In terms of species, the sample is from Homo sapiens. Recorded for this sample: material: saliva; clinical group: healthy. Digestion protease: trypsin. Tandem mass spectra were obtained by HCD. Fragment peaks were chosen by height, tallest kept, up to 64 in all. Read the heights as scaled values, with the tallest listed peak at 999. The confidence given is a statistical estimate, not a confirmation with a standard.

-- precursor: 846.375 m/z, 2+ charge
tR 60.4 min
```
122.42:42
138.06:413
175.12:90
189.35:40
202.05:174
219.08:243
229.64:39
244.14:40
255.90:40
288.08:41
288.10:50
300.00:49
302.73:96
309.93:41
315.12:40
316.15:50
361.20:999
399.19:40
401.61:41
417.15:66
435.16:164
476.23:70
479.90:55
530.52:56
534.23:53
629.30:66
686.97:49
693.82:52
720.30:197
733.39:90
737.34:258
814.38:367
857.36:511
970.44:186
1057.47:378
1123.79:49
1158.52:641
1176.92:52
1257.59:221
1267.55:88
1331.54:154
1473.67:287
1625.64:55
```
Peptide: AM(ox)SEVTSLHEDDWR
Assignment confidence: 0.99
Elemental formula: C70H106N20O27S
Explained intensity: 77%
Bonds covered: 11 of 13
Taxon: Homo sapiens
Observed mass: 1690.735 Da
Fragment assignments: 175.12 = y1; 219.08 = b2; 288.10 = b3-H2O; 316.15 = int SEV; 361.20 = y2; 417.15 = b4-H2O; 435.16 = b4; 476.23 = y3; 534.23 = b5; 629.30 = y10²⁺; 693.82 = y11²⁺; 720.30 = y5; 737.34 = y12²⁺; 814.38 = precursor-CH4SO²⁺; 857.36 = y6; 970.44 = y7; 1057.47 = y8; 1158.52 = y9; 1257.59 = y10; 1267.55 = b12-CH4SO; 1331.54 = b12; 1473.67 = y12